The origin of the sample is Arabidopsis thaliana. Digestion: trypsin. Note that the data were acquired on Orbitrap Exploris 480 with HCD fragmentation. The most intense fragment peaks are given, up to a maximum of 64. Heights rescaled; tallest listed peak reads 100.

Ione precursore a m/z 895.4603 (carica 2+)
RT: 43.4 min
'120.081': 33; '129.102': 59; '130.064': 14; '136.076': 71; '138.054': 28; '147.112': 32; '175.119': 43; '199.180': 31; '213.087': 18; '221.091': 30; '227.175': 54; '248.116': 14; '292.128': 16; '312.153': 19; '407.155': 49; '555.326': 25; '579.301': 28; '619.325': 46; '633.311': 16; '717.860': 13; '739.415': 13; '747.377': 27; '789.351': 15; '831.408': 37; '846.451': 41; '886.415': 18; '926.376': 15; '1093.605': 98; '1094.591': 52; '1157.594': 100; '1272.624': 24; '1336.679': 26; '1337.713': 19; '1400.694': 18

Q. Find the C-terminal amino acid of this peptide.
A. Residue: arginine (R).

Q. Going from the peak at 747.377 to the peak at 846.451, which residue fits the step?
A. The difference is 99.074, which corresponds to valine (V), residue mass 99.068.

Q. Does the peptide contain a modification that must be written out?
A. Yes; oxidation on M13.

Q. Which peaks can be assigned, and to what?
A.
175.119 y(1)
619.325 y(5)
747.377 y(6)
846.451 y(7)
1157.594 y(10)
579.301 y(10)++
1272.624 y(11)
1400.694 y(13)
227.175 b(2)
555.326 y(5)-CH4SO
1093.605 y(10)-CH4SO
1336.679 y(13)-CH4SO
199.180 a(2)
213.087 internal DP
221.091 internal YG
292.128 internal YGA
312.153 internal PDV
407.155 internal YGAD
136.076 imm Y

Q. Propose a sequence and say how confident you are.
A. LLYGADPDVVQPM(+15.99)TVR, 98%

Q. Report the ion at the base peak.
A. The annotation at m/z 1157.594 is y(10), which stands for the last 10 residues (PDVVQPMTVR), charge 1+.

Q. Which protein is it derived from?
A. GDSL esterase/lipase ESM1 (ESM1, Q9LJG3), residues 339 to 354; number of other genes with the same peptide: 3.

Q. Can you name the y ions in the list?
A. y1, y5, y6, y7, y10, y11 and y13.

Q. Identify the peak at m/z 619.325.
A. mz=619.325; ion=y(5); description=the last 5 residues (PMTVR), charge 1+